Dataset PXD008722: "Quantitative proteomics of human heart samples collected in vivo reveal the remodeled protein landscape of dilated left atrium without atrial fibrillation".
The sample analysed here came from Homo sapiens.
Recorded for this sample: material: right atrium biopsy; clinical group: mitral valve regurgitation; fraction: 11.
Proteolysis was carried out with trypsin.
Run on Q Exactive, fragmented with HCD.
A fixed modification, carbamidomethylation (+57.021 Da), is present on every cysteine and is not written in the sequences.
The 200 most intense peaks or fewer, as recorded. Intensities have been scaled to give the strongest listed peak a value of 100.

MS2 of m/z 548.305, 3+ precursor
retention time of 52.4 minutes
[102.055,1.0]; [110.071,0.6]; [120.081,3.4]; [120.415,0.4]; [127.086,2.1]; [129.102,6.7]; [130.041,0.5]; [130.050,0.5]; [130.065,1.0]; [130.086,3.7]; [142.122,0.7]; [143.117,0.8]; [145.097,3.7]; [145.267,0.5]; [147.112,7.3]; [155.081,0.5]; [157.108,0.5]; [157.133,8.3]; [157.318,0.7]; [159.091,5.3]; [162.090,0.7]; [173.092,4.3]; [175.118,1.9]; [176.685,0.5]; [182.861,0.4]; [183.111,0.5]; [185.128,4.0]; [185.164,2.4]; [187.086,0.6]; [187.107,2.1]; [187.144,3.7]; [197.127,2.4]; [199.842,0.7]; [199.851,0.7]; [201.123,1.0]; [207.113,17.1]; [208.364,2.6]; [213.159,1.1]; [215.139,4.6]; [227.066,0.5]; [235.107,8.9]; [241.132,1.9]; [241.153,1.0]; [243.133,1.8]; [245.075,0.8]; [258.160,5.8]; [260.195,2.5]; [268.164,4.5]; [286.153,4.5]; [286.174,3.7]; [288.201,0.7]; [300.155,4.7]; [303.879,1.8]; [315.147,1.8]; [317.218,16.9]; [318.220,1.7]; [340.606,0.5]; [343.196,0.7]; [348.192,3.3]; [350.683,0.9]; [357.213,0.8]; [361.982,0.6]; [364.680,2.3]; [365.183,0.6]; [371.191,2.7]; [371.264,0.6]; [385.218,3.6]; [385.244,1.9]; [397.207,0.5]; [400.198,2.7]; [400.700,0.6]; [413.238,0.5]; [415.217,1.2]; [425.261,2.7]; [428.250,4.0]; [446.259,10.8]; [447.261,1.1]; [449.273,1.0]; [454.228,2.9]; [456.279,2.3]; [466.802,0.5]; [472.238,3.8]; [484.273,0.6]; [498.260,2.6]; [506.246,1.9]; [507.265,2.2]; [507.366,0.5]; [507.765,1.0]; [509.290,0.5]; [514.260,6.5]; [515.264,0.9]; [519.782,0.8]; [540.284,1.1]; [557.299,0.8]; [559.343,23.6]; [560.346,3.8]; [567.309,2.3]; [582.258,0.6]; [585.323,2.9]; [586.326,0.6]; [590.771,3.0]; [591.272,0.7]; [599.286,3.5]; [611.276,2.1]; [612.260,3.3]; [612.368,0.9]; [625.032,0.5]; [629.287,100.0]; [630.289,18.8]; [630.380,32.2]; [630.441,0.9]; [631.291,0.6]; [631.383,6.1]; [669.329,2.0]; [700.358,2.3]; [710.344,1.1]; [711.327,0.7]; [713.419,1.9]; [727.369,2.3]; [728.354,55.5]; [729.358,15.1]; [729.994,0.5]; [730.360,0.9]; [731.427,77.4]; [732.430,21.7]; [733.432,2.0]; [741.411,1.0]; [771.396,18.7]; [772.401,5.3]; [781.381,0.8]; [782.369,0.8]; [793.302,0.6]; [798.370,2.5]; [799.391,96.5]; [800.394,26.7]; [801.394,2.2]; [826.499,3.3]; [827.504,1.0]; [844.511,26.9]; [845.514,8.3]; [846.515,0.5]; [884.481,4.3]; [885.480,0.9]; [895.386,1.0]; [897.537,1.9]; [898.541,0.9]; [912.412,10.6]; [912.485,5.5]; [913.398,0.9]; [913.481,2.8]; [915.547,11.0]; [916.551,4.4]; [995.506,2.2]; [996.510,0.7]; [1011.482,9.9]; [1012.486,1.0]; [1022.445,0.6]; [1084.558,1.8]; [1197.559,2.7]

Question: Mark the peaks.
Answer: y1 +K (147.112), y2 +L (260.195), y3 +G (317.218), y4 +E (446.259), y5 +L (559.343), y6 +A (630.380), y7 +T (731.427), y8 +I (844.511), y9 +A (915.547), b2 +RE (286.153), b3 +V (385.218), b4 +E (514.260), b5 +N[Deamidated] (629.287), b5++ (315.147), b6 +V (728.354), b6++ (364.680), b7 +A (799.391), b7++ (400.198), b9++ +IT (507.265), b10 +A (1084.558), y1-H2O (129.102), y1-NH3 (130.086), y4-H2O (428.250), y6-H2O (612.368), y7-H2O (713.419), y7-H2O++ (357.213), y8-H2O (826.499), y9-H2O (897.537), y9-H2O++ (449.273), b5-H2O (611.276), b5-NH3 (612.260), b6-H2O (710.344), b6-NH3 (711.327), b7-H2O (781.381), b7-NH3 (782.369), b9-H2O (995.506), b9-H2O++ (498.260), a6 (700.358), a7 (771.396), internal TA-CO (145.097), internal TA-H2O (155.081), internal AI-CO (157.133), internal TA (173.092), internal AI (185.128), internal IT-CO (187.144), internal IT-H2O (197.127), internal IT (215.139), internal EN[Deamidated]-H2O (227.066), internal LE (243.133), internal EN[Deamidated] (245.075), internal AIT-H2O (268.164), internal AIT (286.174), internal LEG (300.155), internal ALEG (371.191), internal VAIT (385.244), internal LEGL (413.238), internal TALE (415.217), imm. E (102.055), y3 M+1 (318.220), b6++ M+1 (365.183), b7++ M+1 (400.700), y4 M+1 (447.261), b9++ M+1 (507.765), b4 M+1 (515.264), y5 M+1 (560.346), b5 M+1 (630.289), b5 M+2 (631.291), y6 M+1 (631.383), b6 M+1 (729.358), b6 M+2 (730.360), y7 M+1 (732.430), y7 M+2 (733.432), a7 M+1 (772.401), b7 M+1 (800.394), b7 M+2 (801.394), y8-H2O M+1 (827.504), y8 M+1 (845.514), y8 M+2 (846.515), y9-H2O M+1 (898.541), y9 M+1 (916.551), b9-H2O M+1 (996.510)

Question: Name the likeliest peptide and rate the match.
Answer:
#1 REVEN[Deamidated]VAITALEGLK | 0.99